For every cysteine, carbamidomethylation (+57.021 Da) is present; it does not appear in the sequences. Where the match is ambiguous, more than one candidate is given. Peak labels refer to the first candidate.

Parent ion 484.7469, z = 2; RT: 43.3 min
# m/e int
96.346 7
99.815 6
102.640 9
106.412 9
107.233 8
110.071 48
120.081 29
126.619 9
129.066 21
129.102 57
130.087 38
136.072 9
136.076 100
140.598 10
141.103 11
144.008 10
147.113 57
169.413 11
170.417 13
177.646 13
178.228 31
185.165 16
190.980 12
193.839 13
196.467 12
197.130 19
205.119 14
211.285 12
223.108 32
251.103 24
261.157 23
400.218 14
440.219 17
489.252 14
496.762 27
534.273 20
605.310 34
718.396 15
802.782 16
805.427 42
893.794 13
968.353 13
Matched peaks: y1+ +K = 147.11; y2+ +N = 261.16; y4+ +CI = 534.27; y5+ +A = 605.31; y6+ +L = 718.40; y7+ +S = 805.43; b2+ +YS = 251.10; y1-H2O+ = 129.10; y1-NH3+ = 130.09; a2+ = 223.11; imm. Y = 136.08
Best hit: YSLACINK
ID confidence: 99%
Mods: only the fixed ones | Cleavages seen: 6 of 7 | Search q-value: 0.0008 | Protein: phosphatidate phosphatase (PBANKA_0401800, A0A509AHH5) | Position in protein: 387-394 | Protein's organism: Plasmodium berghei | Order taken from the database: C5-I6

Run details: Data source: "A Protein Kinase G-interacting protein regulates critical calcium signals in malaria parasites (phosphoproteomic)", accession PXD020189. Source species: Plasmodium berghei ANKA. The study examines how the cGMP-dependent protein kinase PKG controls calcium signals in malaria parasites through its partner protein ICM1. Phosphoproteomic analysis in Plasmodium berghei gametocytes maps a densely phosphorylated ICM1 region whose phosphorylation depends on PKG activity. Recorded for this sample: strain: ANKA. Digestion: trypsin. Data acquired on Orbitrap Fusion Lumos.